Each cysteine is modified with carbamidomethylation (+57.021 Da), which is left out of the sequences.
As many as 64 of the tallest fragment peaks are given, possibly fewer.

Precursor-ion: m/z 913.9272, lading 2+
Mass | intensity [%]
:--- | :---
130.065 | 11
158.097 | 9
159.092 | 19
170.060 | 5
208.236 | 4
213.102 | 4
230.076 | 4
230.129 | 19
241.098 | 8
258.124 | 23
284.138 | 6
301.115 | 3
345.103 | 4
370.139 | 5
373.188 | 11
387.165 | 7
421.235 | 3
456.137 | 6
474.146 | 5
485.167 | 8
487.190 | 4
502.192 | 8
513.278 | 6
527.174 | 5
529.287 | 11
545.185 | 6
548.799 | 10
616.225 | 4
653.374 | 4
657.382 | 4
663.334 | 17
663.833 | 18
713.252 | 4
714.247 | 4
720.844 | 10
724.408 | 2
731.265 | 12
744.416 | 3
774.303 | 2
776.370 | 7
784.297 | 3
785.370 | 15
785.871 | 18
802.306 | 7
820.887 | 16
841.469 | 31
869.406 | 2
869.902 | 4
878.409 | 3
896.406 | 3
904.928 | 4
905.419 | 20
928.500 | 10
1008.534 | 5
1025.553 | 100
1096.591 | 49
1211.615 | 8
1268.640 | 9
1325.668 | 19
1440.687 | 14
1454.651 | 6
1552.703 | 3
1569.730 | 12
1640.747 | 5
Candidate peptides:
1. WAEDGGDAPSPSKRPWA | very strong, 99%
Mods: none | Chemical formula: C81H115N23O26 | Calculated mass: 1825.8384 Da | Precursor mass error: +0.8 ppm | Matched intensity: 85% | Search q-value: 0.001 | Protein: Prolyl hydroxylase EGLN2 (EGLN2, Q96KS0) | Location: 121-137 | Organism: Homo sapiens | Peptide ends: one end was not made by the enzyme | Order not shown by the fragments: none
Fragment annotation: 159.092 is imm W | 230.076 is internal-DGG | 230.129 is a2 | 258.124 is b2 | 284.138 is internal-PW | 301.115 is internal-GGDA | 345.103 is internal-DGGD | 373.188 is y3 | 387.165 is b3 | 502.192 is b4 | 513.278 is y9++ | 529.287 is y4 | 548.799 is y10++ | 653.374 is internal-PSPSKR | 657.382 is y5 | 663.334 is y13++ | 663.833 is y13++ iso1 | 713.252 is b7-H2O | 720.844 is y14++ | 731.265 is b7 | 744.416 is y6 | 774.303 is a8 | 776.370 is b15++ | 784.297 is b8-H2O | 785.370 is y15++ | 785.871 is y15++ iso1 | 802.306 is b8 | 820.887 is y16++ | 841.469 is y7 | 869.406 is b16++ | 869.902 is b16++ iso1 | 904.928 is parent-H2O++ | 905.419 is parent-NH3++ | 928.500 is y8 | 1008.534 is y9-NH3 | 1025.553 is y9 | 1096.591 is y10 | 1211.615 is y11 | 1268.640 is y12 | 1325.668 is y13 | 1440.687 is y14 | 1454.651 is b14 | 1552.703 is y15-NH3 | 1569.730 is y15 | 1640.747 is y16

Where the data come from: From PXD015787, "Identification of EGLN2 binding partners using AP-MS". Organism of origin: Homo sapiens. Sample details: material: cell lysate GST pull-down; extract: GST affinity purification, tryptic peptides. Proteins were cut into peptides with trypsin. MS instrument: Q Exactive | fragmentation: HCD.